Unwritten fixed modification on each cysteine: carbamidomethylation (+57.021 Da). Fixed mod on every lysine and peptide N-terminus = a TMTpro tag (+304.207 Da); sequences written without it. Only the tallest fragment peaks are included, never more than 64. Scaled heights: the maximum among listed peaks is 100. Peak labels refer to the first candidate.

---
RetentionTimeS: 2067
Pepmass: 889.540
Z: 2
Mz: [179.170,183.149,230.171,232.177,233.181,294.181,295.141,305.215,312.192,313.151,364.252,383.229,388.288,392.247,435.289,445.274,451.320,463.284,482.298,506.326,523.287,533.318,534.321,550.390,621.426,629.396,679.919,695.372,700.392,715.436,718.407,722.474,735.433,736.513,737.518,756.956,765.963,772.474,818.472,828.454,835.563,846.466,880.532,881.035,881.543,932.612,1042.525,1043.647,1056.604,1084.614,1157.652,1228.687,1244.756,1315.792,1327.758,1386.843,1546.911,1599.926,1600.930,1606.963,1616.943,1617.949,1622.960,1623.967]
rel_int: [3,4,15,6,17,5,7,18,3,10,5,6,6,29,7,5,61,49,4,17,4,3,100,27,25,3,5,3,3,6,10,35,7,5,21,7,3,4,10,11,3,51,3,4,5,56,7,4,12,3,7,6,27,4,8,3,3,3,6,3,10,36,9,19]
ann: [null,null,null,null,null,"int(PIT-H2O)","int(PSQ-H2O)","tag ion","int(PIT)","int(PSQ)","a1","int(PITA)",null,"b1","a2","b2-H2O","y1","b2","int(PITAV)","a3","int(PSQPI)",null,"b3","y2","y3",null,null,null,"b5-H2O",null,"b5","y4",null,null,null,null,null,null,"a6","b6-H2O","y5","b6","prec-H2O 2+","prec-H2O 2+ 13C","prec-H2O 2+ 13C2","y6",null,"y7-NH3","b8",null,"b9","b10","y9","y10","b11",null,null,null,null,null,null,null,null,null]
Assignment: SAAPSQPITAVK
How sure: confident, 99%
Modified residues: only the fixed ones
Formula: C67[13C]14H138N16[15N]4O23
Explained intensity: 74%
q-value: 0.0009
From protein: YLP motif-containing protein 1 (YLPM1, P49750)
Protein positions: 724-735
Measured neutral mass: 1777.065 Da
Order not shown by the fragments: P4-S5

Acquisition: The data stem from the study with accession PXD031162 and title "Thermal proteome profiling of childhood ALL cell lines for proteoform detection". The analysed material came from Homo sapiens. Experimental condition: material: cells; health: childhood B cell precursor acute lymphoblastic leukemia; extract: soluble protein after heat treatment; fraction: 56. The digestion used trypsin. Recorded with HCD fragmentation (instrument: Q Exactive HF).